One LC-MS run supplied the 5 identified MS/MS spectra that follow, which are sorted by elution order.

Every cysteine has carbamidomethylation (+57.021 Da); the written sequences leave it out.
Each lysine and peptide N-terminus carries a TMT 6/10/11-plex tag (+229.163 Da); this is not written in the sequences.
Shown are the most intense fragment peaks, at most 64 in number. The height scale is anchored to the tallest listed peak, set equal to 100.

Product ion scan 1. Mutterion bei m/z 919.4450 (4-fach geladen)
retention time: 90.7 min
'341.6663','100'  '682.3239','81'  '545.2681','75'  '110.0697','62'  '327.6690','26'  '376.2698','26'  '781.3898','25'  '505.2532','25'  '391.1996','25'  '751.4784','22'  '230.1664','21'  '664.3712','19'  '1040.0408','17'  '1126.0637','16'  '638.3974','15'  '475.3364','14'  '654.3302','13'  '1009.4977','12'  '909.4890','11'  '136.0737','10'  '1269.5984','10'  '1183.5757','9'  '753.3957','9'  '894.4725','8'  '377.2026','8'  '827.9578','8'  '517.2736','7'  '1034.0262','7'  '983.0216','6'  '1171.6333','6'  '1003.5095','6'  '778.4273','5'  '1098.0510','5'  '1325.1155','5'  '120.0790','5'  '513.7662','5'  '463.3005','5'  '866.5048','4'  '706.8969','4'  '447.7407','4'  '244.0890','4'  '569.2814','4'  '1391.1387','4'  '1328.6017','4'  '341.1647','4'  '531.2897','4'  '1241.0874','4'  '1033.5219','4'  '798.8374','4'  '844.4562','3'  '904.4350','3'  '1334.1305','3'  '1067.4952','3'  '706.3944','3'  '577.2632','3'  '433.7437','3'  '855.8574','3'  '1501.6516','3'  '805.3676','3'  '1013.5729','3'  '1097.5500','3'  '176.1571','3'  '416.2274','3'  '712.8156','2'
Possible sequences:
1. EGEHVIDQGDDGDNFYVIDRGTFDIYVK [firm]
Monoisotopic mass: 3673.7942 Da; Stretches of unproven order: E1-G2, I18-D19, G21-T22
Peaks accounted for:
'341.6663','100'[b4^2+]  '682.3239','81'[b4]  '545.2681','75'[b3]  '110.0697','62'[H immonium]  '327.6690','26'[n/a]  '376.2698','26'[y1]  '781.3898','25'[b5]  '505.2532','25'[b7^2+]  '391.1996','25'[b5^2+]  '751.4784','22'[y4]  '230.1664','21'[intact tag]  '664.3712','19'[y9^2+]  '1040.0408','17'[y15^2+]  '1126.0637','16'[y17^2+]  '638.3974','15'[y3]  '475.3364','14'[y2]  '654.3302','13'[a4]  '1009.4977','12'[b7]  '909.4890','11'[y13^2+]  '136.0737','10'[Y immonium]  '1269.5984','10'[y20^2+]  '1183.5757','9'[y18^2+]  '753.3957','9'[a5]  '894.4725','8'[b6]  '377.2026','8'[n/a]  '827.9578','8'[y12^2+]  '517.2736','7'[a3]  '1034.0262','7'[n/a]  '983.0216','6'[y14^2+]  '1171.6333','6'[y8]  '1003.5095','6'[n/a]  '778.4273','5'[y11^2+]  '1098.0510','5'[y16^2+ iso1]  '1325.1155','5'[y21-NH3^2+]  '120.0790','5'[F immonium]  '513.7662','5'[n/a]  '463.3005','5'[n/a]  '866.5048','4'[y5]  '706.8969','4'[n/a]  '447.7407','4'[b6^2+]  '244.0890','4'[internal DQ]  '569.2814','4'[b8^2+]  '1391.1387','4'[y22^2+]  '1328.6017','4'[n/a]  '341.1647','4'[n/a]  '531.2897','4'[n/a]  '1241.0874','4'[y19^2+]  '1033.5219','4'[n/a]  '798.8374','4'[b13^2+]  '844.4562','3'[n/a]  '904.4350','3'[n/a]  '1334.1305','3'[n/a]  '1067.4952','3'[n/a]  '706.3944','3'[n/a]  '577.2632','3'[n/a]  '433.7437','3'[n/a]  '855.8574','3'[b14^2+]  '1501.6516','3'[n/a]  '805.3676','3'[n/a]  '1013.5729','3'[y6]  '1097.5500','3'[y16^2+]  '176.1571','3'[n/a]  '416.2274','3'[b2]  '712.8156','2'[b11^2+]

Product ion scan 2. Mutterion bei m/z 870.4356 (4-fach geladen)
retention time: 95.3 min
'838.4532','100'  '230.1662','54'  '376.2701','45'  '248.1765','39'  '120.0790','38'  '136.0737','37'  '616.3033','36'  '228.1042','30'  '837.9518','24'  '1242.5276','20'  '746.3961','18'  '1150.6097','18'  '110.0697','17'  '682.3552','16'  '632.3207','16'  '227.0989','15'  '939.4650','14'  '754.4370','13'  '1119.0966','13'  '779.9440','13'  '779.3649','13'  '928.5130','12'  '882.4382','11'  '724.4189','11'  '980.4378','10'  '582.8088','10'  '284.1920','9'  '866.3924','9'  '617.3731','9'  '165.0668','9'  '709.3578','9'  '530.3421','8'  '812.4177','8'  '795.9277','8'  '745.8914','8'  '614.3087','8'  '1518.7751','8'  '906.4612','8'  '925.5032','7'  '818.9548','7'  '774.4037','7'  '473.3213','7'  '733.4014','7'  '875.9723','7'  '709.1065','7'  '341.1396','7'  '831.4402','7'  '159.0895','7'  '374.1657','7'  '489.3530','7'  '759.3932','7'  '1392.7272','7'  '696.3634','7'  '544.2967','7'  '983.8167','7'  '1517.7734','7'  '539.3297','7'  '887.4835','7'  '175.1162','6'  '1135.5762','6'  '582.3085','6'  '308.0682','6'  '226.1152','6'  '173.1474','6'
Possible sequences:
1. SPSDYSNFDPEFLNEKPQLSFSDK [good]
Monoisotopic mass: 3477.7549 Da; Stretches of unproven order: S1-D4, F8-D9, P10-L13, P17-Q18, S20-D23
Peaks accounted for:
'838.4532','100'[n/a]  '230.1662','54'[intact tag]  '376.2701','45'[y1]  '248.1765','39'[n/a]  '120.0790','38'[F immonium]  '136.0737','37'[Y immonium]  '616.3033','36'[b4]  '228.1042','30'[n/a]  '837.9518','24'[n/a]  '1242.5276','20'[b9]  '746.3961','18'[y15^3+]  '1150.6097','18'[y8]  '110.0697','17'[n/a]  '682.3552','16'[n/a]  '632.3207','16'[n/a]  '227.0989','15'[n/a]  '939.4650','14'[n/a]  '754.4370','13'[y9^2+]  '1119.0966','13'[y15^2+]  '779.9440','13'[n/a]  '779.3649','13'[b5]  '928.5130','12'[n/a]  '882.4382','11'[n/a]  '724.4189','11'[n/a]  '980.4378','10'[b7]  '582.8088','10'[n/a]  '284.1920','9'[n/a]  '866.3924','9'[b6]  '617.3731','9'[n/a]  '165.0668','9'[n/a]  '709.3578','9'[n/a]  '530.3421','8'[n/a]  '812.4177','8'[y5]  '795.9277','8'[n/a]  '745.8914','8'[n/a]  '614.3087','8'[n/a]  '1518.7751','8'[n/a]  '906.4612','8'[n/a]  '925.5032','7'[y6]  '818.9548','7'[y10^2+]  '774.4037','7'[n/a]  '473.3213','7'[n/a]  '733.4014','7'[n/a]  '875.9723','7'[y11^2+]  '709.1065','7'[n/a]  '341.1396','7'[n/a]  '831.4402','7'[n/a]  '159.0895','7'[n/a]  '374.1657','7'[internal PEF]  '489.3530','7'[n/a]  '759.3932','7'[n/a]  '1392.7272','7'[n/a]  '696.3634','7'[n/a]  '544.2967','7'[n/a]  '983.8167','7'[n/a]  '1517.7734','7'[n/a]  '539.3297','7'[n/a]  '887.4835','7'[n/a]  '175.1162','6'[n/a]  '1135.5762','6'[n/a]  '582.3085','6'[n/a]  '308.0682','6'[n/a]  '226.1152','6'[n/a]  '173.1474','6'[n/a]

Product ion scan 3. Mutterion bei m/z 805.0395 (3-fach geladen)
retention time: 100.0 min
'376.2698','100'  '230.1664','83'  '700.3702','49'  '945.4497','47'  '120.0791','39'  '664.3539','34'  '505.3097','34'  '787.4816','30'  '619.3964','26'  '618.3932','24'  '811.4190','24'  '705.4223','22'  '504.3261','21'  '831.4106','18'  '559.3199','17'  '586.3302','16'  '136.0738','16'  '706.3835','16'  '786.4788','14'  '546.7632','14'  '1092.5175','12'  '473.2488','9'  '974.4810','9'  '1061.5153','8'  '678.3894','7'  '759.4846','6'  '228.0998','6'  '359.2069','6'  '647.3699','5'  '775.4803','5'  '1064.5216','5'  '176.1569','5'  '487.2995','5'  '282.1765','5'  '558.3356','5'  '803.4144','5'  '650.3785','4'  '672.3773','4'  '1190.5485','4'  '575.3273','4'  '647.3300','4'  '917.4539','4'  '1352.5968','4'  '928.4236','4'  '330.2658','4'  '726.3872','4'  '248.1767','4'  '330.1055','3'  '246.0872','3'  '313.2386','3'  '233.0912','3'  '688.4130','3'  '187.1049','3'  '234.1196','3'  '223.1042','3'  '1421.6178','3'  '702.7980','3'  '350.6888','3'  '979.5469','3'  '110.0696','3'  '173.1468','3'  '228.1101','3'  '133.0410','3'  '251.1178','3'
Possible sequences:
1. EGGLNMNFMESYFCQK [firm]
Monoisotopic mass: 2412.1318 Da; Stretches of unproven order: none
Peaks accounted for:
'376.2698','100'[y1]  '230.1664','83'[intact tag]  '700.3702','49'[b5]  '945.4497','47'[b7]  '120.0791','39'[F immonium]  '664.3539','34'[y3]  '505.3097','34'[n/a]  '787.4816','30'[n/a]  '619.3964','26'[n/a]  '618.3932','24'[n/a]  '811.4190','24'[y4]  '705.4223','22'[n/a]  '504.3261','21'[y2]  '831.4106','18'[b6]  '559.3199','17'[n/a]  '586.3302','16'[b4]  '136.0738','16'[Y immonium]  '706.3835','16'[n/a]  '786.4788','14'[n/a]  '546.7632','14'[n/a]  '1092.5175','12'[b8]  '473.2488','9'[b3]  '974.4810','9'[y5]  '1061.5153','8'[y6]  '678.3894','7'[n/a]  '759.4846','6'[n/a]  '228.0998','6'[n/a]  '359.2069','6'[b1]  '647.3699','5'[n/a]  '775.4803','5'[n/a]  '1064.5216','5'[a8]  '176.1569','5'[n/a]  '487.2995','5'[y2-NH3]  '282.1765','5'[n/a]  '558.3356','5'[a4]  '803.4144','5'[a6]  '650.3785','4'[n/a]  '672.3773','4'[a5]  '1190.5485','4'[y7]  '575.3273','4'[n/a]  '647.3300','4'[y3-NH3]  '917.4539','4'[a7]  '1352.5968','4'[b10]  '928.4236','4'[b7-NH3]  '330.2658','4'[n/a]  '726.3872','4'[n/a]  '248.1767','4'[n/a]  '330.1055','3'[n/a]  '246.0872','3'[internal NM]  '313.2386','3'[n/a]  '233.0912','3'[n/a]  '688.4130','3'[n/a]  '187.1049','3'[n/a]  '234.1196','3'[n/a]  '223.1042','3'[n/a]  '1421.6178','3'[b11-H2O]  '702.7980','3'[n/a]  '350.6888','3'[n/a]  '979.5469','3'[n/a]  '110.0696','3'[n/a]  '173.1468','3'[n/a]  '228.1101','3'[n/a]  '133.0410','3'[C(cam) immonium]  '251.1178','3'[n/a]

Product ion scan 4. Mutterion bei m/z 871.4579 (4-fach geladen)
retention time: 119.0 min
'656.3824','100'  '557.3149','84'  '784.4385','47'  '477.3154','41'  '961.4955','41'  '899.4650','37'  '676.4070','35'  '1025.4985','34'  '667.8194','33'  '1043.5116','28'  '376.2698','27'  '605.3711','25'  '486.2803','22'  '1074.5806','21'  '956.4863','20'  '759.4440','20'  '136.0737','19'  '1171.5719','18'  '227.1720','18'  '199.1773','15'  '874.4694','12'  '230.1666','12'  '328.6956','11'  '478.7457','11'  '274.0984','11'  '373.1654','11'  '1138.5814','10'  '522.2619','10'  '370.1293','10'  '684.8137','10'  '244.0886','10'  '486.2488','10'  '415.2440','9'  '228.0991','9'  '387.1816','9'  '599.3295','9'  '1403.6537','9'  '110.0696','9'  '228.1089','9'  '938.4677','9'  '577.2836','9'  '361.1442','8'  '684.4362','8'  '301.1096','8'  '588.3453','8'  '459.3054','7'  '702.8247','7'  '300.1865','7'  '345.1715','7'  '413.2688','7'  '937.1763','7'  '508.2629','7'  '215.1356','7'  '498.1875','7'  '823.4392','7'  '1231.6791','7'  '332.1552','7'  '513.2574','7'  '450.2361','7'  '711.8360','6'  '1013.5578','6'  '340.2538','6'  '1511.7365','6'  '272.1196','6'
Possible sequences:
1. NAAAVQDGSQYSVLLIITDGVISDM[Oxidation]AQTK [firm]
Monoisotopic mass: 3481.8380 Da; Stretches of unproven order: N1-A2, Y11-V21
Peaks accounted for:
'656.3824','100'[b5]  '557.3149','84'[b4]  '784.4385','47'[b6]  '477.3154','41'[y2]  '961.4955','41'[y7-CH4SO]  '899.4650','37'[b7]  '676.4070','35'[y4]  '1025.4985','34'[y7]  '667.8194','33'[n/a]  '1043.5116','28'[b9]  '376.2698','27'[y1]  '605.3711','25'[y3]  '486.2803','22'[b3]  '1074.5806','21'[y8-CH4SO]  '956.4863','20'[b8]  '759.4440','20'[y5-CH4SO]  '136.0737','19'[Y immonium]  '1171.5719','18'[b10]  '227.1720','18'[internal LL]  '199.1773','15'[internal LL-CO]  '874.4694','12'[y6-CH4SO]  '230.1666','12'[intact tag]  '328.6956','11'[n/a]  '478.7457','11'[n/a]  '274.0984','11'[internal TDG]  '373.1654','11'[internal TDGV]  '1138.5814','10'[y8]  '522.2619','10'[n/a]  '370.1293','10'[n/a]  '684.8137','10'[n/a]  '244.0886','10'[internal QD]  '486.2488','10'[n/a]  '415.2440','9'[b2]  '228.0991','9'[n/a]  '387.1816','9'[internal ITDG]  '599.3295','9'[n/a]  '1403.6537','9'[b12-H2O]  '110.0696','9'[n/a]  '228.1089','9'[n/a]  '938.4677','9'[y6]  '577.2836','9'[n/a]  '361.1442','8'[n/a]  '684.4362','8'[n/a]  '301.1096','8'[internal QDG]  '588.3453','8'[y3-NH3]  '459.3054','7'[y2-H2O]  '702.8247','7'[n/a]  '300.1865','7'[internal SVL]  '345.1715','7'[n/a]  '413.2688','7'[internal SVLL]  '937.1763','7'[n/a]  '508.2629','7'[n/a]  '215.1356','7'[internal IT]  '498.1875','7'[n/a]  '823.4392','7'[y5]  '1231.6791','7'[n/a]  '332.1552','7'[n/a]  '513.2574','7'[y7^2+]  '450.2361','7'[n/a]  '711.8360','6'[n/a]  '1013.5578','6'[n/a]  '340.2538','6'[internal LLI]  '1511.7365','6'[n/a]  '272.1196','6'[internal DGV]

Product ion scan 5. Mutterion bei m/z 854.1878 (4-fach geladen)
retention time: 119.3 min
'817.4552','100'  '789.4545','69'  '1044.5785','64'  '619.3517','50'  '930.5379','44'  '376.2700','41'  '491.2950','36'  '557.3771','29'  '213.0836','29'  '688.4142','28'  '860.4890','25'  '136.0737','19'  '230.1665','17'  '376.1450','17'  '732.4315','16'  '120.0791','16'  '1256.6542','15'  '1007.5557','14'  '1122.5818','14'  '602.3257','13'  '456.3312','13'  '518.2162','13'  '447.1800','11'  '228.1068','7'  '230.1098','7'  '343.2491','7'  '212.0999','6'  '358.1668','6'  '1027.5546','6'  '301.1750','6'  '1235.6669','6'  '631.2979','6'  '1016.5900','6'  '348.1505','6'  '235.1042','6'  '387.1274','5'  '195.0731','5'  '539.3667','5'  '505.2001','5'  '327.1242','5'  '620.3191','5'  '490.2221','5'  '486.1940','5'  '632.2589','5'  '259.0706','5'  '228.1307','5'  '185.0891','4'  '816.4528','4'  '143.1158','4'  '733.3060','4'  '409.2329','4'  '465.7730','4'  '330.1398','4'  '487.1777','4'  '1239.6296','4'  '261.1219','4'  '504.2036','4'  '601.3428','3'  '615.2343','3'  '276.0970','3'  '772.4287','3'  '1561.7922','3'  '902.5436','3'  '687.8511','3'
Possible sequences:
1. LLTMEINPDYAAITQQM[Oxidation]LDFAGLQDK [firm]
Monoisotopic mass: 3412.7664 Da; Stretches of unproven order: P8-D9, Y10-A12, I13-M17
Peaks accounted for:
'817.4552','100'[b5]  '789.4545','69'[y5]  '1044.5785','64'[b7]  '619.3517','50'[y3]  '930.5379','44'[b6]  '376.2700','41'[y1]  '491.2950','36'[y2]  '557.3771','29'[b3]  '213.0836','29'[internal PD]  '688.4142','28'[b4]  '860.4890','25'[y6]  '136.0737','19'[Y immonium]  '230.1665','17'[intact tag]  '376.1450','17'[internal PDY]  '732.4315','16'[y4]  '120.0791','16'[F immonium]  '1256.6542','15'[b9]  '1007.5557','14'[y7]  '1122.5818','14'[y8]  '602.3257','13'[y3-NH3]  '456.3312','13'[b2]  '518.2162','13'[internal PDYAA]  '447.1800','11'[internal PDYA]  '228.1068','7'[n/a]  '230.1098','7'[internal TQ]  '343.2491','7'[b1]  '212.0999','6'[internal NP]  '358.1668','6'[internal TQQ]  '1027.5546','6'[b7-NH3]  '301.1750','6'[y3-H2O^2+]  '1235.6669','6'[y9]  '631.2979','6'[internal PDYAAI]  '1016.5900','6'[a7]  '348.1505','6'[n/a]  '235.1042','6'[internal YA]  '387.1274','5'[n/a]  '195.0731','5'[n/a]  '539.3667','5'[b3-H2O]  '505.2001','5'[internal TQQM[Oxidation]]  '327.1242','5'[internal NPD]  '620.3191','5'[n/a]  '490.2221','5'[n/a]  '486.1940','5'[n/a]  '632.2589','5'[n/a]  '259.0706','5'[n/a]  '228.1307','5'[internal IN]  '185.0891','4'[internal PD-CO]  '816.4528','4'[n/a]  '143.1158','4'[n/a]  '733.3060','4'[n/a]  '409.2329','4'[n/a]  '465.7730','4'[n/a]  '330.1398','4'[n/a]  '487.1777','4'[n/a]  '1239.6296','4'[b9-NH3]  '261.1219','4'[internal M[Oxidation]L]  '504.2036','4'[internal QM[Oxidation]LD]  '601.3428','3'[y3-H2O]  '615.2343','3'[n/a]  '276.0970','3'[internal QM[Oxidation]]  '772.4287','3'[y5-NH3]  '1561.7922','3'[b12]  '902.5436','3'[a6]  '687.8511','3'[n/a]

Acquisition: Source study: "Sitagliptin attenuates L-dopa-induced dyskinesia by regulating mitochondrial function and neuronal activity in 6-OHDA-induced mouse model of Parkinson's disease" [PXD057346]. Biological source: Mus musculus. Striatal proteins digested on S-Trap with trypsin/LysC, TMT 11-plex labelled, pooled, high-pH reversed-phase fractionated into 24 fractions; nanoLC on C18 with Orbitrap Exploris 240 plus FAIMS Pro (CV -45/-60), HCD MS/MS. Experimental condition: run type: fraction series; material: striatum; mixed conditions: vehicle + L-dopa and sitagliptin + L-dopa; fraction: fraction 11. The protein sample was treated with trypsin for digestion. Spectra from Orbitrap Exploris 240, fragmentation method HCD.